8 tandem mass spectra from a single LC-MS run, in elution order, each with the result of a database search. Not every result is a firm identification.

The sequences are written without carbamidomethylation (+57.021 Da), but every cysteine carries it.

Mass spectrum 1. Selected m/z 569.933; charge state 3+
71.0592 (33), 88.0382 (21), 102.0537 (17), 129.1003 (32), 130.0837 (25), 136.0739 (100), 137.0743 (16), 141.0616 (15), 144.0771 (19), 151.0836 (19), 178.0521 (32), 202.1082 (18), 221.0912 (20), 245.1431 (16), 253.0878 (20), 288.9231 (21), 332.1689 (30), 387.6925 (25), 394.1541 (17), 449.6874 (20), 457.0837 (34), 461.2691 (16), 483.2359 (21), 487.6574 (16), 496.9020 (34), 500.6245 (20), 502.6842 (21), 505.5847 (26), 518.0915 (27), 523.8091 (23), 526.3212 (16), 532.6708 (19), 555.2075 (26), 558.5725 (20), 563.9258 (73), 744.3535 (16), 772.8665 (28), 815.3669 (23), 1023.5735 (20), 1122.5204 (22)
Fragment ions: y4+ (461.27), y6++ +DS (332.17), y11+ (1122.52), y14++ +IDH (744.35), y15++ +G (772.87), b2+ +YG (221.09), b8+ (815.37), y1-H2O+ (129.10), y1-NH3+ (130.08), y7-H2O++ (387.69), p-H2O+++ (563.93), immonium D (88.04), immonium E (102.05), immonium Y (136.07)
Proposed sequence: YGIDHSAATEDSKGEK
Confidence: strong, 90%
Alternative assignments: none close
Molecular formula: C71H110N20O29 | From protein: DUF4212 domain-containing protein (HFX_5132, I3R9Q6) | Measured neutral mass: 1706.777 Da

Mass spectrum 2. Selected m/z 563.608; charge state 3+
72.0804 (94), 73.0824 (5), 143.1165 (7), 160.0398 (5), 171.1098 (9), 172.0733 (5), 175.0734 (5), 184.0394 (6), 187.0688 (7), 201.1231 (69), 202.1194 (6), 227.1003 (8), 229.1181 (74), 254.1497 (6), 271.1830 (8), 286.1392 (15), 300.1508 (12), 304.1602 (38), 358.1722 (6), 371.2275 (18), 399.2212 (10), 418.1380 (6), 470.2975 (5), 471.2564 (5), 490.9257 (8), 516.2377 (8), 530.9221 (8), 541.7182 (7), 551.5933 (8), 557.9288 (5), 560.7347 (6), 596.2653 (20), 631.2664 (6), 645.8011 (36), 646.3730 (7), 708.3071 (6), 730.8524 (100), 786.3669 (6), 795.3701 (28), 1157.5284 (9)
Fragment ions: y2+ +ER (304.16), y10++ (596.27), y11++ +V (645.80), y13++ +GL (730.85), y14++ +E (795.37), b2+ +VE (229.12), b3+ +G (286.14), b4+ +L (399.22), y5-H2O+ (631.27), y14-H2O++ (786.37), a2+ (201.12), a4+ (371.23), p-NH3+++ (557.93), int(ERET) (516.24), immonium V (72.08), immonium V isotope (73.08)
Proposed sequence: VEGLVAADERETDER
Confidence: strong, 90%
Alternative assignments: none close
Molecular formula: C68H113N21O29 | From protein: Cyclase/dehydrase (HFX_0187, I3R118) | Measured neutral mass: 1687.802 Da

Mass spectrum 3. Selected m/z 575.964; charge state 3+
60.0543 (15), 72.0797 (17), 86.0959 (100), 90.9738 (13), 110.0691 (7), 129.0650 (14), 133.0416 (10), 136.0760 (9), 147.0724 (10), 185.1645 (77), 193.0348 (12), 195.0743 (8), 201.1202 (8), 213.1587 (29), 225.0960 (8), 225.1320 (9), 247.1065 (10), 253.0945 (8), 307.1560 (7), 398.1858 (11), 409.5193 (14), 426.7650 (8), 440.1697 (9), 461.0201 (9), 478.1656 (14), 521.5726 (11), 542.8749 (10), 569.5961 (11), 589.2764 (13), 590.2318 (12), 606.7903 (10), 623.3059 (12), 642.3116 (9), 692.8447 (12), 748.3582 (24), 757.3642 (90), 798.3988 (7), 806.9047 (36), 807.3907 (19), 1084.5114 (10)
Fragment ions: y9+ (1084.51), y10++ +Q (606.79), y11++ +A (642.31), y12++ +T (692.84), y14++ +VE (806.90), b2+ +IV (213.16), b7+ (757.36), y13-H2O++ (748.36), y14-NH3++ (798.40), a2+ (185.16), int(LS) (201.12), immonium V (72.08), immonium L/I (86.10), immonium H (110.07)
Proposed sequence: IVETAQDHDTLSQLR
Confidence: strong, 90%
Alternative assignments: none close
Molecular formula: C72H120N22O27 | From protein: ABC transporter substrate-binding protein (HFX_2306, I3R6Y3) | Measured neutral mass: 1724.870 Da

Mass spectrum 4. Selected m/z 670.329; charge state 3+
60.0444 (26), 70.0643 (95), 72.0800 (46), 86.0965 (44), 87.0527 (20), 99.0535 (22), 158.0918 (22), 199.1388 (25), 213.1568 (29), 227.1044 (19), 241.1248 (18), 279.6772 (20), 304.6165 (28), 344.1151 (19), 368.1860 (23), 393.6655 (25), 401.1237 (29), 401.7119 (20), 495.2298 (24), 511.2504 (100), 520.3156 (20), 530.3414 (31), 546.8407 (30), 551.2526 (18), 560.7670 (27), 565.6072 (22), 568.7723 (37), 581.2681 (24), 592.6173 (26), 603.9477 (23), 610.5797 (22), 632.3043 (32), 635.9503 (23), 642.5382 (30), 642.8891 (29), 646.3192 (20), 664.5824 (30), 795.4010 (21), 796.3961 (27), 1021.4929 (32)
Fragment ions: y7+ (795.40), y9+ +PE (1021.49), y9++ (511.25), y10++ +D (568.77), b6+ (632.30), y1-NH3+ (158.09), immonium S (60.04), immonium P (70.06), immonium V (72.08), immonium L/I (86.10)
Proposed sequence: VVQM(+15.99)SALGADPEGDTAYIR
Confidence: weak, 60%
Alternative assignments: none close
Measured neutral mass: 2007.965 Da

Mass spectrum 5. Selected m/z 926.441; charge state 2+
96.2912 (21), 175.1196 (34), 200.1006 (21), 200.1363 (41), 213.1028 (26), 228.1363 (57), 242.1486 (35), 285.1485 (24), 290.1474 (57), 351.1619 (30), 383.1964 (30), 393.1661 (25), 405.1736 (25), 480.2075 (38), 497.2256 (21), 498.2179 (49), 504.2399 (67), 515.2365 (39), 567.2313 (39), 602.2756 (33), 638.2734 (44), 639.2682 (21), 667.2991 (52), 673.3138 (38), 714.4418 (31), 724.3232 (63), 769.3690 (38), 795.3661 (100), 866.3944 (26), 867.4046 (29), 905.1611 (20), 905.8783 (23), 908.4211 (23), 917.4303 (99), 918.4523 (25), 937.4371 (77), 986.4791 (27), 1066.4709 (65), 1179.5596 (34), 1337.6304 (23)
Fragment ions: y1+ +R (175.12), y2+ +D (290.15), y3+ +D (405.17), y4+ +V (504.24), y5+ +Y (667.30), y6+ +G (724.32), y7+ +A (795.37), y8+ +A (866.39), y9+ +A (937.44), y10+ +E (1066.47), y11+ +L (1179.56), y13+ +SA (1337.63), b2+ +QV (228.14), b5+ +GTE (515.24), b6+ +S (602.28), b7+ +A (673.31), b10+ +LEA (986.48), b5-H2O+ (497.23), b5-NH3+ (498.22), b8-NH3+ (769.37), a2+ (200.14), p-H2O++ (917.43), int(AAG) (200.10)
Proposed sequence: QVGTESALEAAAGYVDDR
Confidence: very strong, 99%
Alternative assignments: none close
Molecular formula: C77H122N22O31 | From protein: HEAT repeat domain-containing protein (HFX_1018, I3R3C6) | Measured neutral mass: 1850.867 Da

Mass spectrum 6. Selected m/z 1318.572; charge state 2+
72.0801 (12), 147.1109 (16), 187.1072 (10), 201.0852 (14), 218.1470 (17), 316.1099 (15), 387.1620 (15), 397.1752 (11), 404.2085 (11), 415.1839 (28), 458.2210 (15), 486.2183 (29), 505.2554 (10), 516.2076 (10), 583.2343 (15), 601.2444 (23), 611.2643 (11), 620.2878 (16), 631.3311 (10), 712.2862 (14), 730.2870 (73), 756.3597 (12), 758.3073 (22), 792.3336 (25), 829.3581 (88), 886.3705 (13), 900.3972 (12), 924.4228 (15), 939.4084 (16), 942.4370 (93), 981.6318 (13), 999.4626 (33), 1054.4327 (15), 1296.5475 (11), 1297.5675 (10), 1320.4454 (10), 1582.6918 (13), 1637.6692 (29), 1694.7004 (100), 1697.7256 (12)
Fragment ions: y1+ +K (147.11), y2+ +A (218.15), y4+ +DA (404.21), y5+ +T (505.26), y6+ +D (620.29), y8+ +GD (792.33), y9+ +F (939.41), y10+ +D (1054.43), y12+ +LE (1296.55), y15+ +PDE (1637.67), y16+ +G (1694.70), b2+ +AE (201.09), b3+ +D (316.11), b4+ +V (415.18), b5+ +A (486.22), b6+ +D (601.24), b7+ +E (730.29), b8+ +V (829.36), b9+ +L (942.44), b10+ +G (999.46), b15+ (1582.69), b16+ +D (1697.73), b4-H2O+ (397.18), b6-H2O+ (583.23), b7-H2O+ (712.29), b9-H2O+ (924.42), a5+ (458.22), immonium V (72.08)
Proposed sequence: AEDVADEVLGPDELEDFGDDTDAAK
Confidence: very strong, 99%
Alternative assignments: none close
Molecular formula: C110H166N26O49 | From protein: Large ribosomal subunit protein uL1 (rpl1P, I3R885) | Measured neutral mass: 2635.129 Da

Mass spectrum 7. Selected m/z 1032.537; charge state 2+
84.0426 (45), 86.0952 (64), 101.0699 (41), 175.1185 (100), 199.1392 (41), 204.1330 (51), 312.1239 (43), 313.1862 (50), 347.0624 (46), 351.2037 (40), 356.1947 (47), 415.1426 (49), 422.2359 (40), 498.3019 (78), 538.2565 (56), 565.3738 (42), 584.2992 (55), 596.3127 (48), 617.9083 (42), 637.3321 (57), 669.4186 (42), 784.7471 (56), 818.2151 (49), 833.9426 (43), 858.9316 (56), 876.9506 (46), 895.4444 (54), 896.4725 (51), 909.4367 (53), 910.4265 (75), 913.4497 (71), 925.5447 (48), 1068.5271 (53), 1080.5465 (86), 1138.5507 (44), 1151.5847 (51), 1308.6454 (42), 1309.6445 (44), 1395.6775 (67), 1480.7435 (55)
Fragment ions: y2+ +GK (204.13), y3+ +F (351.20), y4+ +A (422.24), y8+ (910.43), y10+ +GI (1080.55), y11+ +A (1151.58), y14+ +DTI (1480.74), b6+ (584.30), b9+ +DTI (913.45), b9-H2O+ (895.44), immonium L/I (86.10)
Proposed sequence: LGADNIDTIAGINPNYAFGK
Confidence: strong, 90%
Alternative assignments: none close
Molecular formula: C92H142N24O30 | From protein: ABC transporter substrate-binding protein (livK, I3R5L9) | Measured neutral mass: 2063.059 Da

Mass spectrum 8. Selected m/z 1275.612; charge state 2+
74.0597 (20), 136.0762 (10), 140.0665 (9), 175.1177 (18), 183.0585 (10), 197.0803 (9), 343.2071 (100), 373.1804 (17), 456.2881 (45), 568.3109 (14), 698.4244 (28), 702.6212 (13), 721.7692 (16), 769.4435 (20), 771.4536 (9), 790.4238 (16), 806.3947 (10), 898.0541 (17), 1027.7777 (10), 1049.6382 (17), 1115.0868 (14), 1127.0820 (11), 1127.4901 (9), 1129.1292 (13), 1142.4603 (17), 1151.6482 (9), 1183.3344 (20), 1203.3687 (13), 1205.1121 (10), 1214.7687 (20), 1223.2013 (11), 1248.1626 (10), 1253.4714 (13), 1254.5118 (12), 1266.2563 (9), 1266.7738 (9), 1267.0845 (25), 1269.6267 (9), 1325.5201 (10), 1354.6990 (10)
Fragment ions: y1+ +R (175.12), y3+ +PA (343.21), y4+ +L (456.29), y6+ +EL (698.42), y7+ +A (769.44), y12+ (1354.70), b7+ (806.39), p-NH3++ (1267.08), immonium T (74.06), immonium Y (136.08)
Proposed sequence: GYTLEELQDM(+15.99)ELDEVAELLPAR
Confidence: strong, 90%
Alternative assignments: none close
Molecular formula: C110H176N26O41S | From protein: Small ribosomal subunit protein uS19 (rps19, I3R7Q5) | Measured neutral mass: 2549.209 Da

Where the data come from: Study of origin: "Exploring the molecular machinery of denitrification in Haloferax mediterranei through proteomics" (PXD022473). The sample was obtained from Haloferax mediterranei ATCC 33500. Sample conditions: strain: R-4 (ATCC 33500); material: membrane fraction (detergent micelles); genotype: wild type; treatment: anaerobic with 50 mM nitrate (denitrifying); time: 6 days anaerobic incubation; medium: 20% salt water with 0.5% yeast extract; extract: Triton X-100 solubilised membrane proteins; method: reversed-phase peptide LC, positive ESI QTOF, Auto MS/MS. Proteins were digested with trypsin. Precursors were fragmented using CID.